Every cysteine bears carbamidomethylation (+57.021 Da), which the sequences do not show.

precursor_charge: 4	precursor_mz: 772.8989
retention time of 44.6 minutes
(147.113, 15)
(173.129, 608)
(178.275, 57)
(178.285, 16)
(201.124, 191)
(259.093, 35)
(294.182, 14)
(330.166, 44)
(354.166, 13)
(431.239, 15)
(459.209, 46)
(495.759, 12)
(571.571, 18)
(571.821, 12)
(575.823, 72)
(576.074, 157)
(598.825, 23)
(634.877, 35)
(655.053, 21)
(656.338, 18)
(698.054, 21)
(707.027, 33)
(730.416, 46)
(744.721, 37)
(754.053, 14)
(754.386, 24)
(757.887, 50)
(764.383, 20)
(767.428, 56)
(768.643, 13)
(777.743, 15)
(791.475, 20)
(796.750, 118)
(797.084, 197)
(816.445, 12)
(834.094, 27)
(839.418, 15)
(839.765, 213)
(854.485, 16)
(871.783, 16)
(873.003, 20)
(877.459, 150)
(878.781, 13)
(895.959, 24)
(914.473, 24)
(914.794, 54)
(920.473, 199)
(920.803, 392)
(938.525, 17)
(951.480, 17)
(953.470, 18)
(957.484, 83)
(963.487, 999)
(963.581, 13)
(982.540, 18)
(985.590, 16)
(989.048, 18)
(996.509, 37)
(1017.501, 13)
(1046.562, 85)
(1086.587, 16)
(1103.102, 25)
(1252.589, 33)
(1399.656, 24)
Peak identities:
147.113	y1
173.129	a2
201.124	b2
259.093	internal EE
330.166	b3
431.239	y6 2+
459.209	b4
495.759	y7 2+
707.027	y17 3+
744.721	y18 3+
757.887	y12 2+
768.643	p-NH3 4+
777.743	y19 3+
796.750	y20 3+
797.084	y20 3+ isotope
839.418	y13 2+
839.765	y21 3+
877.459	y22 3+
895.959	y14 2+
920.473	y23 3+
920.803	y23 3+ isotope
953.470	y15 2+
963.487	y24 3+
996.509	y25 3+
Leading candidate: TVEEIEGVLGRDLYPNLAEERSRWEK
Match confidence: 0.99
Mass error: +1.3 ppm; Bonds covered: 16 of 25; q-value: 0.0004; Order taken from the database: G10-R11, P15-E19, R21-E25

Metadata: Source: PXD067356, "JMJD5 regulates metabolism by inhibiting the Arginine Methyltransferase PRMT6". Species listed for the study: Homo sapiens and Mus musculus. PAC digest on HILIC beads (KingFisher) with trypsin; nanoLC on 25 cm Aurora C18 column, 70 min gradient; Orbitrap Fusion Lumos, DIA mode (45 windows). Sample conditions: genotype: JMJD5 wild type. Proteolysis was carried out with trypsin. How were the spectra acquired? On Orbitrap Fusion Lumos, using HCD.